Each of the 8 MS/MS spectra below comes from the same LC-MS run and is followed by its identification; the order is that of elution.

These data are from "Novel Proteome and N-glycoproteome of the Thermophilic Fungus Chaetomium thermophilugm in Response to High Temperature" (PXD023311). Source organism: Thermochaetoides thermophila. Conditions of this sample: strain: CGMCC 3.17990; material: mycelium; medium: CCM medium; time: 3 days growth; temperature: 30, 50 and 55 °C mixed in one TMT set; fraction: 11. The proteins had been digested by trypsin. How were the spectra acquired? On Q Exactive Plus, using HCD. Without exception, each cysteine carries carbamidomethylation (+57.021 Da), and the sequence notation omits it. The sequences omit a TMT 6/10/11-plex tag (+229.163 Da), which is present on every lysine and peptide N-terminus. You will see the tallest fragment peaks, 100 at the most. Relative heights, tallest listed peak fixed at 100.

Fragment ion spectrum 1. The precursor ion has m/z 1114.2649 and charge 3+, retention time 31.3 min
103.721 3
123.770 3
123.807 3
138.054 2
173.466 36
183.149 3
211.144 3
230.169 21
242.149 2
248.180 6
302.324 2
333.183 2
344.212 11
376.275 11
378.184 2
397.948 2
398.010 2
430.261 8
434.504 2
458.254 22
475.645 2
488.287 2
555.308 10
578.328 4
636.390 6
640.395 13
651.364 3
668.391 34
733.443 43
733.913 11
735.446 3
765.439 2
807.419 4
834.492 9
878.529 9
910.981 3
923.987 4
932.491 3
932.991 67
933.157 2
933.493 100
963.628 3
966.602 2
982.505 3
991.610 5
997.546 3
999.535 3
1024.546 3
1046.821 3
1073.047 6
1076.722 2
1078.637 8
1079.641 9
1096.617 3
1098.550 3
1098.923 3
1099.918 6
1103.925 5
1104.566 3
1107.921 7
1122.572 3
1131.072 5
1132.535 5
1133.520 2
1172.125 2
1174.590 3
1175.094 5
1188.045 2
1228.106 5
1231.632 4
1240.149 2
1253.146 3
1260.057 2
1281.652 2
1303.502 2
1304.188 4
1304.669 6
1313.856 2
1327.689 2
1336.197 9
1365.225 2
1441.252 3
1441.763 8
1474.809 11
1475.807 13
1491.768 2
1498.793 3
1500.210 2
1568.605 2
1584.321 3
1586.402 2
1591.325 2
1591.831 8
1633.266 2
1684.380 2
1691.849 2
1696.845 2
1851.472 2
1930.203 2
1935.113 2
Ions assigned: 376.28 -> y1+ +K | 636.39 -> y3+ +PY | 733.44 -> y4+ +P | 834.49 -> y5+ +T | 997.55 -> y6+ +Y | 1096.62 -> y7+ +V | 733.91 -> y10++ +RDV | 932.99 -> y13++ +PWD | 1131.07 -> y17++ | 1174.59 -> y18++ +S | 1336.20 -> y21++ +PIL | 1441.25 -> y23++ +PL | 344.21 -> b1+ +N | 458.25 -> b2+ +N | 555.31 -> b3+ +P | 668.39 -> b4+ +L | 765.44 -> b5+ +P | 878.53 -> b6+ +I | 991.61 -> b7+ +L | 1078.64 -> b8+ +S | 1474.81 -> b12+ | 1253.15 -> b20++ | 923.99 -> y13-H2O++ | 1327.69 -> y21-NH3++ | 651.36 -> b4-NH3+ | 430.26 -> a2+ | 640.40 -> a4+ | 1107.92 -> p-NH3+++ | 183.15 -> internal PL-CO | 211.14 -> internal PL | 230.17 -> whole tag | 933.49 -> y13++ iso1 | 1079.64 -> b8+ iso1 | 1175.09 -> y18++ iso1 | 1441.76 -> y23++ iso1 | 1475.81 -> b12+ iso1
Candidate: NNPLPILSPSPDPWDRDVVYTPPYK isolated at M+2
Probability correct: 0.99
Matched intensity: 69%
Precursor neutral mass: 3339.773 Da (M+2 peak)
Order not fixed by the main ion series: P9-D12, P13-D15, R16-V18, P23-Y24

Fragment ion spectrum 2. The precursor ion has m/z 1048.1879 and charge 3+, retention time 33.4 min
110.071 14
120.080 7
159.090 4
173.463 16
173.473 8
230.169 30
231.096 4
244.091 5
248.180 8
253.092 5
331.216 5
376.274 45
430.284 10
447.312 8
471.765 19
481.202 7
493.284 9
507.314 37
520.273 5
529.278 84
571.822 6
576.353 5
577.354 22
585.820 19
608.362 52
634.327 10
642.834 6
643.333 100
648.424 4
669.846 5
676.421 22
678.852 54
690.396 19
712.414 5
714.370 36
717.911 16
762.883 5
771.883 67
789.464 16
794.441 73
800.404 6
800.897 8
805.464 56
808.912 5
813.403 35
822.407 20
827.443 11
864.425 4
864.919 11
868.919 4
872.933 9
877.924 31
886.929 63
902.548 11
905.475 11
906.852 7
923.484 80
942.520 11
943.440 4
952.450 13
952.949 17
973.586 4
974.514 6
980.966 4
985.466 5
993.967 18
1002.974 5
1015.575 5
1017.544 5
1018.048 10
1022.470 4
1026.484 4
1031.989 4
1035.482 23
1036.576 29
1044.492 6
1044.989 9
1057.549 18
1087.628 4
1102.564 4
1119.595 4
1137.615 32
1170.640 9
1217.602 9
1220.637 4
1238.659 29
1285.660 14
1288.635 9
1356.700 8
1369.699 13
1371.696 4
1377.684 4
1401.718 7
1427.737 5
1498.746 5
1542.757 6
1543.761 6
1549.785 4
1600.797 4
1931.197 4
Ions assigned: 376.27 -> y1+ +K | 507.31 -> y2+ +M | 608.36 -> y3+ +T | 794.44 -> y4+ +W | 923.48 -> y5+ +E | 1036.58 -> y6+ +I | 1137.62 -> y7+ +T | 1238.66 -> y8+ +T | 1369.70 -> y9+ +M | 1498.75 -> y10+ +E | 800.40 -> y11++ +T | 331.22 -> b1+ +T | 430.28 -> b2+ +V | 577.35 -> b3+ +F | 676.42 -> b4+ +V | 805.46 -> b5+ +E | 942.52 -> b6+ +H | 471.77 -> b6++ | 1057.55 -> b7+ +D | 529.28 -> b7++ | 1170.64 -> b8+ +L | 585.82 -> b8++ | 1285.66 -> b9+ +D | 643.33 -> b9++ | 1356.70 -> b10+ +A | 678.85 -> b10++ | 1427.74 -> b11+ +A | 714.37 -> b11++ | 1542.76 -> b12+ +D | 771.88 -> b12++ | 822.41 -> b13++ +T | 886.93 -> b14++ +E | 952.45 -> b15++ +M | 1002.97 -> b16++ +T | 905.48 -> y5-H2O+ | 1119.60 -> y7-H2O+ | 520.27 -> b7-H2O++ | 634.33 -> b9-H2O++ | 669.85 -> b10-H2O++ | 762.88 -> b12-H2O++ | 813.40 -> b13-H2O++ | 877.92 -> b14-H2O++ | 943.44 -> b15-H2O++ | 993.97 -> b16-H2O++ | 1044.49 -> b17-H2O++ | 648.42 -> a4+ | 231.10 -> internal TE | 253.09 -> internal HD | 481.20 -> internal VEHD | 110.07 -> immonium H | 120.08 -> immonium F | 159.09 -> immonium W | 230.17 -> whole tag | 952.95 -> b15++ iso1 | 1044.99 -> b17-H2O++ iso1 | 1543.76 -> b12+ iso1
Candidate: TVFVEHDLDAADTEMTTIEWTMK isolated at M+1
Probability correct: 0.99
Matched intensity: 80%
Precursor neutral mass: 3141.542 Da (M+1 peak)
Order not fixed by the main ion series: none

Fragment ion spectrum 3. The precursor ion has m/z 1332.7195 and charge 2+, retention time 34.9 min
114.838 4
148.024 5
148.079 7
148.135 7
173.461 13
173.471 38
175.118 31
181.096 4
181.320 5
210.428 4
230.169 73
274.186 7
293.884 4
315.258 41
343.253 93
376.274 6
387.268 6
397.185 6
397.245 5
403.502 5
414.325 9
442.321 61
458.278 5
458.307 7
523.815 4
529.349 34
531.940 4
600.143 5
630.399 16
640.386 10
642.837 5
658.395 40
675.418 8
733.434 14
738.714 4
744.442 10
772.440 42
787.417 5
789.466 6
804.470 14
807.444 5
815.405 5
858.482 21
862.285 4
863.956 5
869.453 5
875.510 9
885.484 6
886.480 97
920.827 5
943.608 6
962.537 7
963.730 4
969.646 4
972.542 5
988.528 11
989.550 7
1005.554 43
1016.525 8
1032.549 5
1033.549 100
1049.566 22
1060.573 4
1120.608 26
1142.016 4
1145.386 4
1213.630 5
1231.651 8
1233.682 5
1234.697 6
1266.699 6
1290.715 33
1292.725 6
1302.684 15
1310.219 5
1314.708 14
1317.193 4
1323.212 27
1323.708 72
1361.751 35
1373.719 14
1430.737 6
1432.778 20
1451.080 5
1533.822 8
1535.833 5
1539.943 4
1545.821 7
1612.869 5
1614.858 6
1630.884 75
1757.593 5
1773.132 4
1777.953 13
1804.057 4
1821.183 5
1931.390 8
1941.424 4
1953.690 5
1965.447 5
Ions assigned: 175.12 -> y1+ +R | 274.19 -> y2+ +V | 387.27 -> y3+ +L | 458.31 -> y4+ +A | 733.43 -> y7+ +GFA | 804.47 -> y8+ +A | 875.51 -> y9+ +A | 962.54 -> y10+ +S | 1049.57 -> y11+ +S | 1120.61 -> y12+ +A | 1233.68 -> y13+ +L | 1290.72 -> y14+ +G | 1361.75 -> y15+ +A | 1432.78 -> y16+ +A | 1533.82 -> y17+ +T | 1630.88 -> y18+ +P | 1777.95 -> y19+ +F | 343.25 -> b1+ +I | 442.32 -> b2+ +V | 529.35 -> b3+ +S | 658.40 -> b4+ +E | 772.44 -> b5+ +N | 886.48 -> b6+ +N | 1033.55 -> b7+ +F | 1231.65 -> b9+ +PT | 1302.68 -> b10+ +A | 1373.72 -> b11+ +A | 1430.74 -> b12+ +G | 1614.86 -> b14+ +LA | 858.48 -> y9-NH3+ | 1032.55 -> y11-NH3+ | 1612.87 -> y18-H2O+ | 640.39 -> b4-H2O+ | 869.45 -> b6-NH3+ | 1016.53 -> b7-NH3+ | 1213.63 -> b9-H2O+ | 315.26 -> a1+ | 414.33 -> a2+ | 630.40 -> a4+ | 744.44 -> a5+ | 1005.55 -> a7+ | 1323.21 -> p-H2O++ | 1323.71 -> p-NH3++ | 230.17 -> whole tag
Candidate: IVSENNFPTAAGLASSAAGFAALVR isolated at M+1
Probability correct: 0.99
Matched intensity: 78%
Precursor neutral mass: 2663.424 Da (M+1 peak)
Order not fixed by the main ion series: G19-A21

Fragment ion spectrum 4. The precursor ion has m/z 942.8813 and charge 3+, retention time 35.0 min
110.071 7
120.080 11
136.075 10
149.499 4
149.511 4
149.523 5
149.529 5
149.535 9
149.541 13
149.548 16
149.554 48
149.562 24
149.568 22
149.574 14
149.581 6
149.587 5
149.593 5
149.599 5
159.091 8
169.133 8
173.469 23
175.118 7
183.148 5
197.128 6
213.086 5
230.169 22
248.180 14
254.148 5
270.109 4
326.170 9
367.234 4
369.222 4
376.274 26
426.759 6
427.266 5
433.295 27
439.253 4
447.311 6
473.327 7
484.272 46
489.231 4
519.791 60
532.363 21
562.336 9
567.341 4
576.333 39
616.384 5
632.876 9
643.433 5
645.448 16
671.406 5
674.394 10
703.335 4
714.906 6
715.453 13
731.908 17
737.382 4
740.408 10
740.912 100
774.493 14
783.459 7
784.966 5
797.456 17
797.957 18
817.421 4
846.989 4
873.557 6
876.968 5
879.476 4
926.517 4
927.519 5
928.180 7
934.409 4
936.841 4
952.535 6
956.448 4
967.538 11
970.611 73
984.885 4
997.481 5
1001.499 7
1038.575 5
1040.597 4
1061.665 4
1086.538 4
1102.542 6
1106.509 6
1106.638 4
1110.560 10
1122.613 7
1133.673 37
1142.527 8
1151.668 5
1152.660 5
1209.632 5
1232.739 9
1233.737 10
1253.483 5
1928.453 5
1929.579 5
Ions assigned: 376.27 -> y1+ +K | 433.30 -> y2+ +G | 532.36 -> y3+ +V | 645.45 -> y4+ +I | 774.49 -> y5+ +E | 873.56 -> y6+ +V | 970.61 -> y7+ +P | 1133.67 -> y8+ +Y | 567.34 -> y8++ | 1232.74 -> y9+ +V | 616.38 -> b4+ | 715.45 -> b5+ +V | 426.76 -> b6++ +H | 967.54 -> b7+ +D | 484.27 -> b7++ | 1038.58 -> b8+ +A | 519.79 -> b8++ | 1151.67 -> b9+ +I | 576.33 -> b9++ | 632.88 -> b10++ +L | 740.91 -> b12++ +TD | 797.46 -> b13++ +L | 846.99 -> b14++ +V | 674.39 -> b11-H2O++ | 731.91 -> b12-H2O++ | 169.13 -> internal PV-CO | 197.13 -> internal PV | 326.17 -> internal PVE | 439.25 -> internal PVEI | 489.23 -> internal YPVE | 110.07 -> immonium H | 136.08 -> immonium Y | 230.17 -> whole tag | 797.96 -> b13++ iso1 | 1233.74 -> y9+ iso1
Candidate: TLTAVHDAILTDLVYPVEIVGK isolated at M+1
Probability correct: 0.99
Matched intensity: 58%
Precursor neutral mass: 2825.622 Da (M+1 peak)
Order not fixed by the main ion series: T1-A4, T11-D12

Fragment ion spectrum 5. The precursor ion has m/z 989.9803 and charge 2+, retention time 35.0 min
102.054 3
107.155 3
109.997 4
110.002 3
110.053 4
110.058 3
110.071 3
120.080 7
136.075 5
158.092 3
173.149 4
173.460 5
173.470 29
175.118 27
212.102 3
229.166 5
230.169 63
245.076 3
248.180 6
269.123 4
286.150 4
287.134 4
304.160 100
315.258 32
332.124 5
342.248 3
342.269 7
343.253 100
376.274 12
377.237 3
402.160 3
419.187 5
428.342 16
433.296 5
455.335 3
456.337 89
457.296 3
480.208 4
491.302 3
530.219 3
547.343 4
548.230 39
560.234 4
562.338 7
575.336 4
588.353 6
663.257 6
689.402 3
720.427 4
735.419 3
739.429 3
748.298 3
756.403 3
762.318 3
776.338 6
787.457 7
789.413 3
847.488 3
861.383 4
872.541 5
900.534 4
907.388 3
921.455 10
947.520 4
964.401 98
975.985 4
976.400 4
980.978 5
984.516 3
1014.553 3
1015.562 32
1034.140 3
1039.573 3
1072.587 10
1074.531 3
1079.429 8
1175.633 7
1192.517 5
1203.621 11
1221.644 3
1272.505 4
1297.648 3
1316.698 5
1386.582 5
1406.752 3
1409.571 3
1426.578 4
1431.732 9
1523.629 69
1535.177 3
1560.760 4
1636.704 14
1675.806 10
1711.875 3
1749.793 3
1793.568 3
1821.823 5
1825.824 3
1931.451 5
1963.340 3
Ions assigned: 175.12 -> y1+ +R | 304.16 -> y2+ +E | 419.19 -> y3+ +D | 548.23 -> y4+ +E | 663.26 -> y5+ +D | 776.34 -> y6+ +L | 907.39 -> y7+ +M | 964.40 -> y8+ +G | 1079.43 -> y9+ +D | 1192.52 -> y10+ +L | 1523.63 -> y12+ +P[Oxidation]W[Dioxidation] | 762.32 -> y12++ | 1636.70 -> y13+ +L | 343.25 -> b1+ +L | 456.34 -> b2+ +L | 787.46 -> b4+ +P[Oxidation]W[Dioxidation] | 900.53 -> b5+ +L | 1015.56 -> b6+ +D | 1072.59 -> b7+ +G | 1203.62 -> b8+ +M | 1316.70 -> b9+ +L | 1431.73 -> b10+ +D | 1675.81 -> b12+ +ED | 158.09 -> y1-NH3+ | 286.15 -> y2-H2O+ | 287.13 -> y2-NH3+ | 402.16 -> y3-NH3+ | 530.22 -> y4-H2O+ | 315.26 -> a1+ | 428.34 -> a2+ | 872.54 -> a5+ | 1175.63 -> a8+ | 980.98 -> p-H2O++ | 245.08 -> internal DE | 332.12 -> internal P[Oxidation]W[Dioxidation] | 560.23 -> internal P[Oxidation]W[Dioxidation]LD | 748.30 -> internal P[Oxidation]W[Dioxidation]LDGM | 102.05 -> immonium E | 230.17 -> whole tag
Candidate: LLP[Oxidation]W[Dioxidation]LDGMLDEDER
Probability correct: 0.90
Matched intensity: 75%
Precursor neutral mass: 1977.946 Da
Order not fixed by the main ion series: P3-W4

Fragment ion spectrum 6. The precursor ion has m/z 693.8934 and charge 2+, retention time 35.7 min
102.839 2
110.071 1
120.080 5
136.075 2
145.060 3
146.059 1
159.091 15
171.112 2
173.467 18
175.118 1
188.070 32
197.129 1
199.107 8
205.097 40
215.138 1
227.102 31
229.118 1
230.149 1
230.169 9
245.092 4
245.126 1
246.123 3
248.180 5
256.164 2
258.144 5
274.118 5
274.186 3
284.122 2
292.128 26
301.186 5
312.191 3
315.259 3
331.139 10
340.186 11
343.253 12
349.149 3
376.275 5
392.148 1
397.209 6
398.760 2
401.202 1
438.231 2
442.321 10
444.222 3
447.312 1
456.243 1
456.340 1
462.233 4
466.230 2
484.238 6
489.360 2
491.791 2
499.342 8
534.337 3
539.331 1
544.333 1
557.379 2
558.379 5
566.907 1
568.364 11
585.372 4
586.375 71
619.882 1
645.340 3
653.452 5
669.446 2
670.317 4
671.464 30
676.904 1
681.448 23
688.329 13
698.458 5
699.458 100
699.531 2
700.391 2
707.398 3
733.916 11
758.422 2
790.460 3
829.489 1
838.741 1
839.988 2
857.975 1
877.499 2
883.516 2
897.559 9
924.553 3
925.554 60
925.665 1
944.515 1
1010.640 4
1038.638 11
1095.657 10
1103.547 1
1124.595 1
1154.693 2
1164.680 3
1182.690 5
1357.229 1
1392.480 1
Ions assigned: 205.10 -> y1+ +W | 292.13 -> y2+ +S | 349.15 -> y3+ +G | 462.23 -> y4+ +L | 688.33 -> y6+ +PE | 343.25 -> b1+ +L | 442.32 -> b2+ +V | 499.34 -> b3+ +G | 586.38 -> b4+ +S | 699.46 -> b5+ +I | 925.55 -> b7+ +PE | 1038.64 -> b8+ +L | 1095.66 -> b9+ +G | 1182.69 -> b10+ +S | 274.12 -> y2-H2O+ | 331.14 -> y3-H2O+ | 444.22 -> y4-H2O+ | 670.32 -> y6-H2O+ | 568.36 -> b4-H2O+ | 681.45 -> b5-H2O+ | 1164.68 -> b10-H2O+ | 315.26 -> a1+ | 558.38 -> a4+ | 671.46 -> a5+ | 897.56 -> a7+ | 1010.64 -> a8+ | 1154.69 -> a10+ | 145.06 -> internal GS | 171.11 -> internal LG | 199.11 -> internal PE-CO | 227.10 -> internal PE | 258.14 -> internal GSI | 340.19 -> internal IPE | 397.21 -> internal PELG | 484.24 -> internal PELGS | 159.09 -> immonium W | 230.17 -> whole tag
Candidate: LVGSIPELGSW
Probability correct: 0.99
Matched intensity: 75%
Precursor neutral mass: 1385.772 Da
Order not fixed by the main ion series: P6-E7

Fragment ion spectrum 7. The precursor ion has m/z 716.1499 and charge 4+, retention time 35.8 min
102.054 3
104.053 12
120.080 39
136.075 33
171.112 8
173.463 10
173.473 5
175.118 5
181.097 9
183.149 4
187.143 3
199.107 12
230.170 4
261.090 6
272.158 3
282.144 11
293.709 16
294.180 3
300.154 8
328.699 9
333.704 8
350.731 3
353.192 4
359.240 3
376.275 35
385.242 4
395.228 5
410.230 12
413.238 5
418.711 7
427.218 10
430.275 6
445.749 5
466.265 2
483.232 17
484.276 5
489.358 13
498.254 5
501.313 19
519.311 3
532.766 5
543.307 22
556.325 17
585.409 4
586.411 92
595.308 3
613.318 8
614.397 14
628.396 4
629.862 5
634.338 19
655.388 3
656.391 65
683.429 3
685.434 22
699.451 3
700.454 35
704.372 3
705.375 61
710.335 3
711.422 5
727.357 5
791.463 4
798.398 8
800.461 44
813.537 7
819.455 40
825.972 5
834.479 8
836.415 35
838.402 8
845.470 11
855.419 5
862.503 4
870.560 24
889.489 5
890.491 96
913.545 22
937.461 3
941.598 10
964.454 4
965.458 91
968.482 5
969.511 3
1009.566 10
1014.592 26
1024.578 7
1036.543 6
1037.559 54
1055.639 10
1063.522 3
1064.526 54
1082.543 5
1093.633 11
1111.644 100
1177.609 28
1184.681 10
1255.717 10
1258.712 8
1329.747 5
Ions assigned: 376.28 -> y1+ +K | 489.36 -> y2+ +I | 586.41 -> y3+ +P | 293.71 -> y3++ | 700.45 -> y4+ +N | 350.73 -> y4++ | 813.54 -> y5+ +L | 870.56 -> y6+ +G | 941.60 -> y7+ +A | 1055.64 -> y8+ +N | 1184.68 -> y9+ +E | 1255.72 -> y10+ +A | 519.31 -> b3+ +AFA | 634.34 -> b4+ +D | 705.38 -> b5+ +A | 836.42 -> b6+ +M | 965.46 -> b7+ +E | 1064.53 -> b8+ +V | 1177.61 -> b9+ +I | 683.43 -> y4-NH3+ | 937.46 -> a7+ | 171.11 -> internal GL | 261.09 -> internal ME | 102.05 -> immonium E | 104.05 -> immonium M | 120.08 -> immonium F | 230.17 -> whole tag
Candidate: AFADAMEVIP[Oxidation]TTLAENAGLNPIK isolated at M+1
Probability correct: 0.90
Matched intensity: 41%
Precursor neutral mass: 2860.570 Da (M+1 peak)
Order not fixed by the main ion series: A1-A3, P10-L13

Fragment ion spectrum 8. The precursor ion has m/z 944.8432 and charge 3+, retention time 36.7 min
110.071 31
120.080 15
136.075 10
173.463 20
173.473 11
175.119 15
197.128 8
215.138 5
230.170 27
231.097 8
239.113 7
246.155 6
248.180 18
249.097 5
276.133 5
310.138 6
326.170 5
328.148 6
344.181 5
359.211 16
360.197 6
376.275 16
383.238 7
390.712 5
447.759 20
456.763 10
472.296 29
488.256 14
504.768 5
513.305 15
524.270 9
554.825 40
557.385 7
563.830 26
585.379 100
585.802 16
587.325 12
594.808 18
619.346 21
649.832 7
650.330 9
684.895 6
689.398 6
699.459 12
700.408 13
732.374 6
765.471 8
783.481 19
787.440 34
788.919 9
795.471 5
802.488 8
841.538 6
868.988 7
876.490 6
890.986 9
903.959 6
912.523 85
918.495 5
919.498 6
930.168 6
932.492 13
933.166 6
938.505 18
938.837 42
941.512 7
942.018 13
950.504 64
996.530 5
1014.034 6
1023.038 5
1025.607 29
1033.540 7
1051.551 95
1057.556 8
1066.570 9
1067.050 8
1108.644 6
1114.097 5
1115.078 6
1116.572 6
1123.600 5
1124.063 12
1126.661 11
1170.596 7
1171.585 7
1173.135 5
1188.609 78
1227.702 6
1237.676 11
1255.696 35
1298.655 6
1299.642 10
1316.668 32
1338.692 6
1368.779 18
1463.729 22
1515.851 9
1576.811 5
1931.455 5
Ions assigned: 175.12 -> y1+ +R | 246.16 -> y2+ +A | 360.20 -> y3+ +N | 488.26 -> y4+ +Q | 587.33 -> y5+ +V | 700.41 -> y6+ +L | 787.44 -> y7+ +S | 950.50 -> y8+ +Y | 1051.55 -> y9+ +T | 1188.61 -> y10+ +H | 594.81 -> y10++ | 1316.67 -> y11+ +Q | 1463.73 -> y12+ +F | 732.37 -> y12++ | 1576.81 -> y13+ +L | 788.92 -> y13++ | 903.96 -> y15++ +TE | 1124.06 -> y19++ | 359.21 -> b1+ +E | 472.30 -> b2+ +L | 585.38 -> b3+ +L | 783.48 -> b5+ +PT | 912.52 -> b6+ +E | 1025.61 -> b7+ +I | 1126.66 -> b8+ +T | 1255.70 -> b9+ +E | 1368.78 -> b10+ +L | 1515.85 -> b11+ +F | 890.99 -> b13++ +QH | 941.51 -> b14++ +T | 1023.04 -> b15++ +Y | 932.49 -> y8-H2O+ | 1033.54 -> y9-H2O+ | 1170.60 -> y10-H2O+ | 1171.59 -> y10-NH3+ | 585.80 -> y10-H2O++ | 1298.66 -> y11-H2O+ | 1299.64 -> y11-NH3+ | 649.83 -> y11-H2O++ | 650.33 -> y11-NH3++ | 765.47 -> b5-H2O+ | 1108.64 -> b8-H2O+ | 1237.68 -> b9-H2O+ | 1014.03 -> b15-H2O++ | 1057.56 -> b16-H2O++ | 1114.10 -> b17-H2O++ | 557.39 -> a3+ | 1227.70 -> a9+ | 938.51 -> p-H2O+++ | 938.84 -> p-NH3+++ | 197.13 -> internal IT-H2O | 215.14 -> internal IT | 231.10 -> internal TE | 239.11 -> internal HT | 276.13 -> internal FQ | 310.14 -> internal PTE-H2O | 326.17 -> internal TEI-H2O | 328.15 -> internal PTE | 344.18 -> internal TEI | 110.07 -> immonium H | 120.08 -> immonium F | 136.08 -> immonium Y | 230.17 -> whole tag | 942.02 -> b14++ iso1
Candidate: ELLPTEITELFQHTYSLVQNAR isolated at M+1
Probability correct: 0.99
Matched intensity: 76%
Precursor neutral mass: 2831.508 Da (M+1 peak)
Order not fixed by the main ion series: P4-T5